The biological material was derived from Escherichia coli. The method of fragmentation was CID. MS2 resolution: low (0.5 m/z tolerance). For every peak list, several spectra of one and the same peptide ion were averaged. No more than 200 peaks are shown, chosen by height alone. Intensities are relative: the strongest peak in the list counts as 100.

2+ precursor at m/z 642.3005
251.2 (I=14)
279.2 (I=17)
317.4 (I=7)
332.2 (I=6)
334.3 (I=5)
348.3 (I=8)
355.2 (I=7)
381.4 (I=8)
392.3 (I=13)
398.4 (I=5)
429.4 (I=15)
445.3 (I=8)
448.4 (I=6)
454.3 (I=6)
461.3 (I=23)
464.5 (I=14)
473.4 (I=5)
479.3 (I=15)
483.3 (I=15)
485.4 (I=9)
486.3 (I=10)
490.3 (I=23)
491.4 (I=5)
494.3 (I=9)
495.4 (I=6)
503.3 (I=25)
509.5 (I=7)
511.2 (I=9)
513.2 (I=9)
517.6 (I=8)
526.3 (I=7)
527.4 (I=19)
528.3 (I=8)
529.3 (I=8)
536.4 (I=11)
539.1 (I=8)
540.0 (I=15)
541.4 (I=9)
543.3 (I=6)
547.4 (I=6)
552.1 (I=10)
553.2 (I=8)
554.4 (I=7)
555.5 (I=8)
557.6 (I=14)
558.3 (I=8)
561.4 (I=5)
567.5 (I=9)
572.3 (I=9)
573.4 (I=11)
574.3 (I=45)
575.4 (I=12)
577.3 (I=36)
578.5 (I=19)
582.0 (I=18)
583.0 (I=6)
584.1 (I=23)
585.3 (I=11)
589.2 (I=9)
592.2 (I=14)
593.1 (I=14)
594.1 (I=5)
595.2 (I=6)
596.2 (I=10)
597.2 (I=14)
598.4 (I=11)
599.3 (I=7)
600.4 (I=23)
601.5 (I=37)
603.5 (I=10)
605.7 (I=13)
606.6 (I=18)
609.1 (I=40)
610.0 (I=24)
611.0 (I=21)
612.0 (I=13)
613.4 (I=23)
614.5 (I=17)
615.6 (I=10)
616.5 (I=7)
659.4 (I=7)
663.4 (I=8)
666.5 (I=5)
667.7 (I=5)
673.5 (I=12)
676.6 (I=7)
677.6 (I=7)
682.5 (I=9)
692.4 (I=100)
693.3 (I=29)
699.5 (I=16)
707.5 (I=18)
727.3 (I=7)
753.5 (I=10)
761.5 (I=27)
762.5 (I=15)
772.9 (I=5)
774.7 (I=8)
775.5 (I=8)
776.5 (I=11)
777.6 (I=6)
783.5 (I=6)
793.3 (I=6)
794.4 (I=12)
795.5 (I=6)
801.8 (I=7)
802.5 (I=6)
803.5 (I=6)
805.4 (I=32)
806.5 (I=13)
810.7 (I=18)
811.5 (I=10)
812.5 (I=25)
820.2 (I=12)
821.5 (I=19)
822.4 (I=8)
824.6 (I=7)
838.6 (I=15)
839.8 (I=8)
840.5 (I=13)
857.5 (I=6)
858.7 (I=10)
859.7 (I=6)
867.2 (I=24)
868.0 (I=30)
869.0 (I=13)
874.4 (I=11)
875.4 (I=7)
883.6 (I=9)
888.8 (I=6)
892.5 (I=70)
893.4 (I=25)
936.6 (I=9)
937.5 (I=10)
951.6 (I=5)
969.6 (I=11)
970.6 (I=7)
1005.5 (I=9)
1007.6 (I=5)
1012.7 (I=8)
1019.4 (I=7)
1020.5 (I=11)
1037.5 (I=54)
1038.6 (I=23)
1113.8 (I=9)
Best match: DYISIDSPM(ox)AR, probability 99%
Theoretical neutral mass: 1282.5864 Da; Bonds covered: 6 of 10; From protein: Transcription elongation factor GreB (greB, P30128); Location: 116-126; Taxon: Escherichia coli
Explained peaks: a2 (251.2), b2 (279.2), b3 (392.3), b4-H2O (461.3), b4 (479.3), y4 (490.3), y4 M+1 (491.4), b5-H2O (574.3), b5-H2O M+1 (575.4), y5 (577.3), y6 (692.4), y6 M+1 (693.3), b7 (794.4), b7 M+1 (795.5), y7 (805.4), y7 M+1 (806.5), y8 (892.5), y8 M+1 (893.4), y9 (1005.5), b9-H2O (1020.5)